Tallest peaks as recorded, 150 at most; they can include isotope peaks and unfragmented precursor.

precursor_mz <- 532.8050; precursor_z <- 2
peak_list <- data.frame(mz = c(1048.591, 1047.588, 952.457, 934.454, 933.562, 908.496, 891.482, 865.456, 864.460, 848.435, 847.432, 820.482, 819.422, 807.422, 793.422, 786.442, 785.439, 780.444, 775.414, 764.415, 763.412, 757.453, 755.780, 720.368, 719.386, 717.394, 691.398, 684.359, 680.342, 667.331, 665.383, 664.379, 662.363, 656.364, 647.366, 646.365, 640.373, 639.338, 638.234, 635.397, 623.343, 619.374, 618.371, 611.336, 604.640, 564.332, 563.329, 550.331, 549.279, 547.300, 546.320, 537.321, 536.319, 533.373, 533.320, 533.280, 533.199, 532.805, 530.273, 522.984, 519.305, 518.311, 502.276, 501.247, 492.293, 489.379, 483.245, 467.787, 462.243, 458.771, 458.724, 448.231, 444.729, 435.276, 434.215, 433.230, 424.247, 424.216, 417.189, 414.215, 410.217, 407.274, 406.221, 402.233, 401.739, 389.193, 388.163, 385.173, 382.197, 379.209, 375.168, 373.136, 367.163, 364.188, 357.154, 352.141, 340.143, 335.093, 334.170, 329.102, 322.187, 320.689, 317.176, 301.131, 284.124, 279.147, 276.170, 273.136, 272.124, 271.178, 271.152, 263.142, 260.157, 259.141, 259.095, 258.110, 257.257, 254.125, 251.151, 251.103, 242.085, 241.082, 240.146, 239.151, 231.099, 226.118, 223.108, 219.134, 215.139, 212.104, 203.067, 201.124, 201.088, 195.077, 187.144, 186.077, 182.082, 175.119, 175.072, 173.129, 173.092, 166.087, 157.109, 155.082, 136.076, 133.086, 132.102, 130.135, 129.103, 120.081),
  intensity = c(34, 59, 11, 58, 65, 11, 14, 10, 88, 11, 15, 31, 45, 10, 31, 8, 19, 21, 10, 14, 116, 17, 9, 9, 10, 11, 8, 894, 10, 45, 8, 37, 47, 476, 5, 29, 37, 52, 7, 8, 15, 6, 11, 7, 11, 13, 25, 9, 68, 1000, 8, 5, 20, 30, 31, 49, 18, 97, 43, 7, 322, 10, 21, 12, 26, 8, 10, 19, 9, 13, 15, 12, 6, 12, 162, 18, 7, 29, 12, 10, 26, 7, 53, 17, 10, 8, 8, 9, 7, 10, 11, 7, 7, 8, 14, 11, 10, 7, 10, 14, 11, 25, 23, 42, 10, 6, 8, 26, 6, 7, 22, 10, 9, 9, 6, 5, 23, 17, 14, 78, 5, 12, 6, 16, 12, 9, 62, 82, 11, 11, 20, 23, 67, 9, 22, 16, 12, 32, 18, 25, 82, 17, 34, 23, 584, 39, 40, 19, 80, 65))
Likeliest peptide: RQYVVRLM
Probability correct: 95%
Chemical formula: C47H81N15O11S
Calculated monoisotopic mass: 1063.5961 Da
Intensity explained: 35%
Bond coverage: 6 of 7
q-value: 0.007
Source protein: Splicing factor YJU2 (YJU2, Q9BW85)
Stretches of unproven order: L7-M8
Ions assigned: y_2 at 263.14; y_4 at 518.31; y_6 at 780.44; y_7 at 908.50; b_3 at 448.23; b_4 at 547.30; b_5 at 646.37; b_6(2+) at 401.74; y_4-NH3(2+) at 251.15; y_6-NH3 at 763.41; y_7-NH3 at 891.48; b_4-NH3 at 530.27; b_6-NH3 at 785.44; a_4 at 519.31; a_5 at 618.37; precursor(2+) at 532.81; Imm-Y at 136.08; a_5 isotope at 619.37; b_5 isotope at 647.37; y_6-NH3 isotope at 764.42; b_6-NH3 isotope at 786.44

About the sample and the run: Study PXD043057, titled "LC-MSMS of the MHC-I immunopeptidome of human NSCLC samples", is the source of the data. The sample was taken from Homo sapiens. Sample details: material: lung tumor tissue; clinical group: non-small cell lung carcinoma; extract: MHC class I immunoprecipitation (W6/32), eluted peptides. Protease digestion: not performed. The instrument used was orbitrap.